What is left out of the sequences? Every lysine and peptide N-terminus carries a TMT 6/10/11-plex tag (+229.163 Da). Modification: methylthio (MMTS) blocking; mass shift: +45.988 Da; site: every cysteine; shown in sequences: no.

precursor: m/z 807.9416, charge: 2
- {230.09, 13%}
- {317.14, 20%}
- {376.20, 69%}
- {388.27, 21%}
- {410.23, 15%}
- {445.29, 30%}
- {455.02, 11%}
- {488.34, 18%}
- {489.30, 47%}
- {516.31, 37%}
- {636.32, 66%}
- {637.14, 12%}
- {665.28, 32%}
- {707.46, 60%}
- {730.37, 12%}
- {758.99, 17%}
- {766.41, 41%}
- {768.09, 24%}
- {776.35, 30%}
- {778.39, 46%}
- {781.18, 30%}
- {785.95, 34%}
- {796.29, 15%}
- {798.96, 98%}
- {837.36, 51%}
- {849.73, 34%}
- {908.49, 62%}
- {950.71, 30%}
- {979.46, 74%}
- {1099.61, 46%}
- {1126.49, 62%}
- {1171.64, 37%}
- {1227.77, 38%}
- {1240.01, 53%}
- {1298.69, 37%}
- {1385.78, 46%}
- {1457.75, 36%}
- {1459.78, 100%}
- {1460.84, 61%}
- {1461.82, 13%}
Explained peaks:
ion	m/z
b1	317.14
y1	376.20
b2	388.27
b3	445.29
a4	488.34
y2	489.30
b4	516.31
y3	636.32
y3 M+1	637.14
b5	665.28
y4	707.46
b6	766.41
y5	778.39
p-18^2	798.96
b7	837.36
y6	849.73
b8	908.49
y7	950.71
b9	979.46
y8	1099.61
b10	1126.49
y10	1227.77
y11	1298.69
First choice: SAGACTAAAFLK
Est. probability: 99%
Calculated mass: 1613.8675 Da; Mass error: +0.7 ppm; Intensity explained: 65%; Backbone bonds with an ion: 11 of 11; From protein: Cytosol aminopeptidase (LAP3, P28838); Organism: Homo sapiens; Precursor neutral mass: 1613.869 Da; Stretches of unproven order: none

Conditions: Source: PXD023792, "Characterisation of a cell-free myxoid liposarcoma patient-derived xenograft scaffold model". Organism: Homo sapiens. Conditions of this sample: material: decellularised tumour scaffold; clinical group: myxoid liposarcoma. The peptides come from proteins digested with trypsin. Mass spectrometer: Orbitrap Fusion. Fragmentation method: CID. MS2 resolution: low (0.5 m/z tolerance).